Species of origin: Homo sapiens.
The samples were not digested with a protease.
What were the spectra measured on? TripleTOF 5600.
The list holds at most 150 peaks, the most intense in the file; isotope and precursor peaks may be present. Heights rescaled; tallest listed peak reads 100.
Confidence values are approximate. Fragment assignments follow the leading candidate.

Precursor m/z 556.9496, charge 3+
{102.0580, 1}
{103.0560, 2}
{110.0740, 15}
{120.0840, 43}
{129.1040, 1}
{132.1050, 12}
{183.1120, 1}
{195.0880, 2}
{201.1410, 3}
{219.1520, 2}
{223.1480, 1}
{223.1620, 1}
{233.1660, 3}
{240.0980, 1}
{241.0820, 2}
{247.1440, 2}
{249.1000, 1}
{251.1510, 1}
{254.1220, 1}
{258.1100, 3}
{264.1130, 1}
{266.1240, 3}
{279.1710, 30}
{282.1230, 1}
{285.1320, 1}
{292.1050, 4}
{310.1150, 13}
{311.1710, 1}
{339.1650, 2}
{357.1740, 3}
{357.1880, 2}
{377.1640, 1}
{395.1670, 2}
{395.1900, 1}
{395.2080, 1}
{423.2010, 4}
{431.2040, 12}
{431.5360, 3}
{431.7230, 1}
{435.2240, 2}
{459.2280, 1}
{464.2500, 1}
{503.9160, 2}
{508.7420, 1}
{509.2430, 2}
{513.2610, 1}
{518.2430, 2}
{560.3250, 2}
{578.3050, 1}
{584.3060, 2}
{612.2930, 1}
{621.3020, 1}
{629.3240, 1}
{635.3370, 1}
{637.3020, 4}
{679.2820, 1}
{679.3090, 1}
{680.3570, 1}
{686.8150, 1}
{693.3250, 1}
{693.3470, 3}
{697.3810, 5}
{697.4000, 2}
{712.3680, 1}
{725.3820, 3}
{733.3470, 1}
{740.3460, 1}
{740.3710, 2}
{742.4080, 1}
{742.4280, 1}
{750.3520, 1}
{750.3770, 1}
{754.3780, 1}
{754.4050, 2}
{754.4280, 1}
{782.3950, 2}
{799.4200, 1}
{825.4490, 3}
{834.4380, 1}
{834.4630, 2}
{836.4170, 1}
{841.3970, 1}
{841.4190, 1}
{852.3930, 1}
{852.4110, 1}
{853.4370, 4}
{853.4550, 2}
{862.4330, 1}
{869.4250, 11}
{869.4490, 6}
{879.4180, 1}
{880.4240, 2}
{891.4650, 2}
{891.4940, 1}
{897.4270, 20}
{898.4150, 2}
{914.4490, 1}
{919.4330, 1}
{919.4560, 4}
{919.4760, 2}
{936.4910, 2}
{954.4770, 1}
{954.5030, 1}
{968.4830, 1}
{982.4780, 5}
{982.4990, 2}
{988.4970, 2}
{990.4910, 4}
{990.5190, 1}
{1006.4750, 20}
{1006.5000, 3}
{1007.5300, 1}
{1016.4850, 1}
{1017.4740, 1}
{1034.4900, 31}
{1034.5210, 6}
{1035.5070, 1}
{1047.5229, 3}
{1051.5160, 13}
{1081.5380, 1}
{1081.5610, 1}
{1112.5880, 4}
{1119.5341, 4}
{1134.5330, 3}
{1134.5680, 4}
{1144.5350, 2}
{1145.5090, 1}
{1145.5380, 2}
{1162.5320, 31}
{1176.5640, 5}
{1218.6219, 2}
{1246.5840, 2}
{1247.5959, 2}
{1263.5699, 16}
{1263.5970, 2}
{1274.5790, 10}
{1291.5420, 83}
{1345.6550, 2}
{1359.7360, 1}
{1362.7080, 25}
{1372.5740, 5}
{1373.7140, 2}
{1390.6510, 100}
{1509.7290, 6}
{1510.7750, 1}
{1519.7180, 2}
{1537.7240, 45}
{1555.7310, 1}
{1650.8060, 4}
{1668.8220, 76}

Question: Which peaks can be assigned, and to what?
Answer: 279.1710 y2, 635.3370 y5, 919.4760 y7, 1359.7360 y11, 680.3570 y11^2, 310.1150 b3, 423.2010 b4, 693.3470 b6, 750.3520 b7, 897.4270 b8, 1034.4900 b9, 1162.5320 b10, 1390.6510 b12, 1537.7240 b13, 754.3780 y6-H2O, 740.3710 y12-NH3^2, 292.1050 b3-H2O, 733.3470 b7-NH3, 879.4180 b8-H2O, 1016.4850 b9-H2O, 1017.4740 b9-NH3, 508.7420 b9-H2O^2, 509.2430 b9-NH3^2, 1144.5350 b10-H2O, 1145.5090 b10-NH3, 1274.5790 b11-NH3, 637.3020 b11-H2O^2, 1519.7180 b13-H2O, 282.1230 a3, 1006.5000 a9, 1509.7290 a13, 1668.8220 p, 195.0880 int(GH), 240.0980 int(QE-H2O), 247.1440 int(VF), 251.1510 int(HL), 258.1100 int(QE), 266.1240 int(HQ), 285.1320 int(FH), 339.1650 int(QEV-H2O), 357.1740 int(QEV), 395.1670 int(HQE), 110.0740 Imm-H, 1145.5380 b10-H2O isotope

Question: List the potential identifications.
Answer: DGHLNRGFHQEVFL
Match probability: 99%

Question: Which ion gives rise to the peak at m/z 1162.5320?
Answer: The signal at m/z 1162.5320 corresponds to b10, namely the first 10 residues (DGHLNRGFHQ), charge 1+.

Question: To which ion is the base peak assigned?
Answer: The peak at m/z 1390.6510 is assigned to b12, which represents the first 12 residues (DGHLNRGFHQEV), charge 1+.

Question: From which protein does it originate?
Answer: 45 kDa calcium-binding protein (SDF4, Q9BRK5), residues 70 to 83.